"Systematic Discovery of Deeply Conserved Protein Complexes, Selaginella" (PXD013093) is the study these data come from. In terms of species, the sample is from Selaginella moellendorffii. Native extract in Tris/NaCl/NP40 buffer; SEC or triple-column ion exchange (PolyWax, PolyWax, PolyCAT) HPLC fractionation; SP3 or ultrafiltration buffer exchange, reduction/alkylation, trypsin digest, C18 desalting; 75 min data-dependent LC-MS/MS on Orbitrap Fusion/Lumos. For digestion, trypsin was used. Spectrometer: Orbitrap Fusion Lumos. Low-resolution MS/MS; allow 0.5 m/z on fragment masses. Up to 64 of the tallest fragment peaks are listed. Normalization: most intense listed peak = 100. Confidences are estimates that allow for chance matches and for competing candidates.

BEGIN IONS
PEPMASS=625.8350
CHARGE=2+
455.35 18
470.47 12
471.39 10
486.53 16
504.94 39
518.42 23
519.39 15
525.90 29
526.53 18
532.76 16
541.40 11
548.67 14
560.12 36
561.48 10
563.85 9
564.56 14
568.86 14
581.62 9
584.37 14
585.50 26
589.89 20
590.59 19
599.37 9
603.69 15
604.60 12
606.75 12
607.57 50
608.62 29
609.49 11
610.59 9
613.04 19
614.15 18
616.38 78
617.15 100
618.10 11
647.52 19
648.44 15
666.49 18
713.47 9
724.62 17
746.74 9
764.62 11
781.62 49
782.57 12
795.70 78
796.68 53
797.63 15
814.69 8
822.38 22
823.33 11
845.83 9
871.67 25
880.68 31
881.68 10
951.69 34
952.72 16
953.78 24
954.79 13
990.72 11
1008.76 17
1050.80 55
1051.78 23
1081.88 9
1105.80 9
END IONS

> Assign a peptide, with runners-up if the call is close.
TVVAVDGGLYEK
Confidence in the match: secure

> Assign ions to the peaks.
{"470.47": "b5", "585.50": "b6", "609.49": "y5", "617.15": "precursor-18^2", "666.49": "y6", "781.62": "y7", "782.57": "y7 isotope", "880.68": "y8", "881.68": "y8 isotope", "951.69": "y9", "952.72": "y9 isotope", "1050.80": "y10", "1051.78": "y10 isotope"}

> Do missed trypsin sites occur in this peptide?
None.